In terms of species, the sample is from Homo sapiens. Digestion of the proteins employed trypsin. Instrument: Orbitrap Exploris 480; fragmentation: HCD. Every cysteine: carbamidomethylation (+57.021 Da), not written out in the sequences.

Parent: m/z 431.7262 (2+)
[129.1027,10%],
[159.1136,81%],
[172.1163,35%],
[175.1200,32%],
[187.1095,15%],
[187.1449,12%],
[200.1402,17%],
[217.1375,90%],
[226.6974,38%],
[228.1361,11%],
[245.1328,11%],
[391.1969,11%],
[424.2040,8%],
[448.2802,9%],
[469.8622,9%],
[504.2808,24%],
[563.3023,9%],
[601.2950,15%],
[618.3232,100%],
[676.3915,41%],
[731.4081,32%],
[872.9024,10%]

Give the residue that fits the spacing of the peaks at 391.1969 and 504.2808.
The spacing comes out at 113.0839. That corresponds to leucine or isoleucine (L/I), residue mass 113.0841.

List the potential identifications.
MLNLTDR (0.99)

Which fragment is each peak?
y5 (618.32), a2 (217.14), y1 (175.12), y6 (731.41), y4 (504.28), int. LN-CO (200.14), y5-NH3 (601.30), int. LN (228.14), b2 (245.13), y3 (391.20)

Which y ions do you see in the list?
y1, y3, y4, y5 and y6.

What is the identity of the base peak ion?
That's y5 at m/z 618.3232, in other words the last 5 residues (NLTDR), charge 1+.